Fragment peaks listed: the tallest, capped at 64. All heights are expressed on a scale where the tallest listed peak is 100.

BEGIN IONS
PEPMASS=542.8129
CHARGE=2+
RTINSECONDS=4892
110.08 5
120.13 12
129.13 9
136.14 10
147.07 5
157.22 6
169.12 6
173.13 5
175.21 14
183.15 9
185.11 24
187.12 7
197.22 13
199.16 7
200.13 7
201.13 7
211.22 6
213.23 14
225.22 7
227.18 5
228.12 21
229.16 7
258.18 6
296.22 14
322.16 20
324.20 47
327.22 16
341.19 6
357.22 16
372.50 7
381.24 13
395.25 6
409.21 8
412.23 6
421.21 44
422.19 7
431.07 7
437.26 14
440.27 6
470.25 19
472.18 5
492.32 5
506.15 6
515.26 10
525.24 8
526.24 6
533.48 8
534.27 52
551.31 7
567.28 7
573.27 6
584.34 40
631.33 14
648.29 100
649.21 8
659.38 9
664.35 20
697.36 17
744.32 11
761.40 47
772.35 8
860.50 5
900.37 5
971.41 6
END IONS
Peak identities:
648.29: y5
534.27: y4
324.20: b3
761.40: y6
421.21: y3
322.16: y2
664.35: b6
296.22: a3
631.33: y5-NH3
175.21: y1
437.26: b4
381.24: y6^2
197.22: a2
744.32: y6-NH3
649.21: y5 iso1
225.22: b2
422.19: y3 iso1
551.31: b5
860.50: y7
Proposed sequence: [Gln->pyro-Glu]-QIVLNLVM[Oxidation]R
Reliability: 99%
Other contenders: none
Modified residues: cyclisation to pyroglutamate on the N-terminus and oxidation on M8 | Formula: C48H85N13O13S | Mass error: +0.2 ppm | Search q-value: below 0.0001 | Protein's organism: Salmonella phage | Neutral mass: 1083.611 Da | Order not fixed by the main ion series: Q1-I2

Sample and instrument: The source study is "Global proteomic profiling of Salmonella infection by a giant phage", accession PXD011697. This sample is of Salmonella phage SPN3US origin. Sample conditions: material: cells; medium: M9CA medium with glucose. Protease used: trypsin. Mass spectrometer used: Orbitrap Fusion Lumos. Fragment tolerance: 0.5 m/z.